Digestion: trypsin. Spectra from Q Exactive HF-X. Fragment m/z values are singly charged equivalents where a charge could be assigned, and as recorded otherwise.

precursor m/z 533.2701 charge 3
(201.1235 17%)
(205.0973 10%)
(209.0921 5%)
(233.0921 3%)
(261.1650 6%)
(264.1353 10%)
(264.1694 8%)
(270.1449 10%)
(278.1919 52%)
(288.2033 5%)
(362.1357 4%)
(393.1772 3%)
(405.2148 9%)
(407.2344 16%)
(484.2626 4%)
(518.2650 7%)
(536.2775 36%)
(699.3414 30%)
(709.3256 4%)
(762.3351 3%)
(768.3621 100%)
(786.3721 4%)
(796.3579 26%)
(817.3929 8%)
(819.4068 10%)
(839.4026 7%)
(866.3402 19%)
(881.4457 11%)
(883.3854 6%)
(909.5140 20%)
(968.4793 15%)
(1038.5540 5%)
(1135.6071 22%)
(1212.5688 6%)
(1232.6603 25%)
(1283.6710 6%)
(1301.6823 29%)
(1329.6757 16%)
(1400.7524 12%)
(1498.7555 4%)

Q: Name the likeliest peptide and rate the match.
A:
#1 VVS[Phospho]PPEPEK[Label:2H(4)]EEAAK[Label:2H(4)]	99%

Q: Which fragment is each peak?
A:
y8	909.5140
y9	1038.5540
y10	1135.6071
y11	1232.6603
y12-H3PO4	1301.6823
y13-H3PO4	1400.7524

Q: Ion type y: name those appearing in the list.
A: y8, y9, y10 and y11.

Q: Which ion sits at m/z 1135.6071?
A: The peak at m/z 1135.6071 is the ion y10, which here means the last 10 residues (PEPEKEEAAK), charge 1+.